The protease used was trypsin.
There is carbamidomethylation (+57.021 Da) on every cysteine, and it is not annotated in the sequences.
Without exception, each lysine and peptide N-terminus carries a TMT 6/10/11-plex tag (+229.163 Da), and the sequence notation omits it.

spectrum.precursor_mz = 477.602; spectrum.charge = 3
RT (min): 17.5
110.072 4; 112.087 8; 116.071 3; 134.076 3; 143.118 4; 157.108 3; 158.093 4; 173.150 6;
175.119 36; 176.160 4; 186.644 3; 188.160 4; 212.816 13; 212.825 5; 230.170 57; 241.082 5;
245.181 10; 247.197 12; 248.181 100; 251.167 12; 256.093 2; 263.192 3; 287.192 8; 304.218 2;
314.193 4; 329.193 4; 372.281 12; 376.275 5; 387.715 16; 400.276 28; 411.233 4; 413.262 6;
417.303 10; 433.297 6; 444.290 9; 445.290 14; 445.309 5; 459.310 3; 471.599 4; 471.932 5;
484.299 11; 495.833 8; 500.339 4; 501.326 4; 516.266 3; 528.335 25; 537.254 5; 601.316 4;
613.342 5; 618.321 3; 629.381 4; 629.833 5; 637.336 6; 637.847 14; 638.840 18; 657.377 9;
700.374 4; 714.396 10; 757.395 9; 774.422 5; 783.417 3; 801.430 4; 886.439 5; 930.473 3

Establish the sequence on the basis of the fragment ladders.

Since the precursor at m/z 477.602 has charge 3+, its neutral mass is 1429.784 Da.

y series, read from the C-terminus, starting from water plus a proton (19.018):
y1 175.119: +156.101 = R
y 501.326: +326.207 = a gap that this step does not resolve
y 774.422: +273.096 = possibly C(+57.02) + L/I, or S + W (order not shown)
How far from the last y ion to MH+? 656.37 = a gap that this step does not resolve

b series, N-terminal end first, starting from the mass of a proton (1.007):
b1 287.192: +286.185 = G with the terminal +229.16
b2 400.276: +113.084 = L/I
b3 528.335: +128.059 = Q
b4 657.377: +129.042 = E
b5 714.396: +57.019 = G
b6 801.430: +87.034 = S
b7 930.473: +129.043 = E

These singly charged ions give only part of the sequence: GLQEGSE<gap 326.207>R. Each L may be isoleucine.

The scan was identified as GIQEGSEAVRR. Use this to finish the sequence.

- AVR: calculated 326.207, observed 326.207
The whole peptide comes to 1429.784 Da, against 1429.784 measured.

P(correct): 99%
Ions assigned:
112.087  Imm-R-NH3
157.108  y1-H2O
158.093  y1-NH3
175.119  y1
230.170  whole tag
251.167  y4++
287.192  b1
314.193  y2-NH3
372.281  a2
387.715  y7++
400.276  b2
413.262  y3-NH3
471.599  precursor-H2O+++
471.932  precursor-H2O+++ M+1
484.299  y4-NH3
500.339  a3
501.326  y4
516.266  y9++
528.335  b3
613.342  y5-NH3
629.381  a4
657.377  b4
700.374  y6-NH3
714.396  b5
757.395  y7-NH3
774.422  y7
783.417  b6-H2O
801.430  b6
886.439  y8-NH3
930.473  b7